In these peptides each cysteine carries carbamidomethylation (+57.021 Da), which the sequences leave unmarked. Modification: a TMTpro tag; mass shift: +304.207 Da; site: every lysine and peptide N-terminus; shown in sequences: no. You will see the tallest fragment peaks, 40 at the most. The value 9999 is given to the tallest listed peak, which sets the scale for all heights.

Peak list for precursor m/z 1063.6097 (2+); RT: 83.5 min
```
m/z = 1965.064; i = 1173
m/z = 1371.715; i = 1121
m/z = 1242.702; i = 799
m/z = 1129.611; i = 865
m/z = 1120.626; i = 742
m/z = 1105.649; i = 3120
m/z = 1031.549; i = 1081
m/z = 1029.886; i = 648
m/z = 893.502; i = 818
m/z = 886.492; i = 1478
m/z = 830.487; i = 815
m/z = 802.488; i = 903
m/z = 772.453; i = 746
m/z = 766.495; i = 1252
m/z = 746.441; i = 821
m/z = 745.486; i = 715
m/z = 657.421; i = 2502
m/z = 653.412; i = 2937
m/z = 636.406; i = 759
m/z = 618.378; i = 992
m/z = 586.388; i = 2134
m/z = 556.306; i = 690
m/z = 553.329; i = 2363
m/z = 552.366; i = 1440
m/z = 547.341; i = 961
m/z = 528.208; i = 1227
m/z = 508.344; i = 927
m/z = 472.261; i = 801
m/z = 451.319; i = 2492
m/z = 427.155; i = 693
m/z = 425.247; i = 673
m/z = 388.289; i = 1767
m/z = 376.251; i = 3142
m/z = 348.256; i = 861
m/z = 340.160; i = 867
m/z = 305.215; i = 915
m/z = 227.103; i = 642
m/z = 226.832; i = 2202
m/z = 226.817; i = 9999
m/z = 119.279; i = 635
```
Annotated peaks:
451.319 y1 +K
508.344 y2 +G
636.406 y3 +Q
1120.626 y8
547.341 b2 +EL
618.378 b3 +A
746.441 b4 +Q
893.502 b5 +F
305.215 cleaved tag
Best match: ELAQFLDNGVVQGK
Certainty: high, 90%
PTMs: only the fixed ones; Precursor mass error: +0.9 ppm; Intensity explained: 16%; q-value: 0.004; Source protein: HTH cro/C1-type domain-containing protein (Bd0687, Q6MQ01); Protein positions: 144-157; Taxon: Bdellovibrio bacteriovorus; Neutral mass: 2125.205 Da
Likely interfering peptide: APLANNGSVLEQSTPNKWPEWDVPGGQLTTK [z=4] - y2 552.366, b3 586.388, y3 653.412, b4 657.421, y4 766.495, y8 1105.649

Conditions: Sampled organism(s): Bdellovibrio bacteriovorus HD100. Recorded for this sample: strain: HD100 and K-12 MG1655; material: cell pellet; genotype: wild type; medium: Ca/HEPES buffer. The digesting enzyme was trypsin. Acquisition instrument: Orbitrap Fusion Lumos.